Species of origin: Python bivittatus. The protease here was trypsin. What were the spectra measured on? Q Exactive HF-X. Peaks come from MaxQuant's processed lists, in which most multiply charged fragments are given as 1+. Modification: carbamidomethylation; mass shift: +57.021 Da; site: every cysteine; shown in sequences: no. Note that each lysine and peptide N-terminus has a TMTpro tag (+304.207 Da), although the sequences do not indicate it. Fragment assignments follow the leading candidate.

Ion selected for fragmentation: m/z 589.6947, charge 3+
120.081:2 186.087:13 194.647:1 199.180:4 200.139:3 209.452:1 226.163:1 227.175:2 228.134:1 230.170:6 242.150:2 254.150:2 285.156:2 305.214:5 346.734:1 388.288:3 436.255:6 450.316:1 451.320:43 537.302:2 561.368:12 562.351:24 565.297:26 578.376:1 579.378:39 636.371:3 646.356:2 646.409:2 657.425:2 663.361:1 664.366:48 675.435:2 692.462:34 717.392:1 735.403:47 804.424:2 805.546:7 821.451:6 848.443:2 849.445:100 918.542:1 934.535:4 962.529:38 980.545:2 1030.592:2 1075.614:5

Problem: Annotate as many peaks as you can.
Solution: y1 +K 451.32, y1^2 226.16, y2 +Q 579.38, y3 +L 692.46, y3^2 346.73, y4 +L 805.55, b1 +M 436.26, b2 +E 565.30, b3 +V 664.37, b4 +A 735.40, b5 +N 849.45, b6 +L 962.53, b7 +L 1075.61, y2-18 561.37, y2-17 562.35, y3-17 675.44, b3-18 646.36, b4-18 717.39, a2 537.30, a3 636.37, a5 821.45, a6 934.54, int. AN 186.09, int. LL-28 199.18, int. NL-28 200.14, int. LL 227.18, int. NL 228.13, int. LQ 242.15, int. VAN 285.16, cleaved tag 305.21

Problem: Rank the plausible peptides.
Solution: MEVANLLLQK
Confidence: 99%

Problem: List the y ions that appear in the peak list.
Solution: y1, y2, y3 and y4.

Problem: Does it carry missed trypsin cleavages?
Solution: It has none.

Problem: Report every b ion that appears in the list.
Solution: b1, b2, b3, b4, b5, b6 and b7.